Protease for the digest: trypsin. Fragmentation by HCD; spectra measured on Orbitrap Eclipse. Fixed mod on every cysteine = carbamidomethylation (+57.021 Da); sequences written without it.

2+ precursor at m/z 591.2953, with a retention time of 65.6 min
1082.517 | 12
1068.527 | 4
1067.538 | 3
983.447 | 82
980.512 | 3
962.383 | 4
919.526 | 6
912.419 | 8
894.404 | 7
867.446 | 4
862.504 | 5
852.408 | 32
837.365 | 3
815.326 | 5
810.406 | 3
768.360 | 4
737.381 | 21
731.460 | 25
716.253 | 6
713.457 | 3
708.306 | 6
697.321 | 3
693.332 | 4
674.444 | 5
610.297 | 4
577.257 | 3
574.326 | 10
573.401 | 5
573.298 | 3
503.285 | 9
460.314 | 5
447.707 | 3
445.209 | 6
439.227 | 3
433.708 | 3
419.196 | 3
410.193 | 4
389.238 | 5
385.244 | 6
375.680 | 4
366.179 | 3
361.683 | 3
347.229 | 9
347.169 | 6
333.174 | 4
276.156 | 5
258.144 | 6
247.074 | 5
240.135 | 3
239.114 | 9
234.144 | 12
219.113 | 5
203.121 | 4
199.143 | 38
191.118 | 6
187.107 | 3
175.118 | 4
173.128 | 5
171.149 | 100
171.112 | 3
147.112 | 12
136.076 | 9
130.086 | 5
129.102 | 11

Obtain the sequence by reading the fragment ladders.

The 2+ precursor ion, m/z 591.2953, has neutral mass 1180.576 Da.

y ladder as read from the C-terminus, with water plus a proton (19.018) as the base:
y1 147.112: +128.094 = K
y2 276.156: +129.044 = E
y3 389.238: +113.082 = L/I
y4 503.285: +114.047 = N
y6 737.381: +234.096 = tentatively A + Y, or F + S, or H + P, order unknown
y7 852.408: +115.027 = D
y8 983.447: +131.039 = M
y9 1082.517: +99.070 = V
Last y ion to MH+: 99.07 = V

b series from the N-terminal end, starting value H+ (1.007):
b2 199.143: +198.136 = a gap consistent with V + V
b4 445.209: +246.066 = tentatively D + M, order unknown

The steps fix VVMD{234.096}NLEK, where a mass stands for residues that they leave open. L = Leu or Ile.

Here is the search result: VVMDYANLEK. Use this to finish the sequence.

- YA: calculated 234.100, observed 234.096
Peptide mass: 1180.580 Da (calculated).

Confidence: 0.99
Annotation:
147.112	y1
276.156	y2
389.238	y3
503.285	y4
737.381	y6
852.408	y7
983.447	y8
1082.517	y9
199.143	b2
445.209	b4
129.102	y1-H2O
130.086	y1-NH3
258.144	y2-H2O
171.149	a2
247.074	internal MD
136.076	immonium Y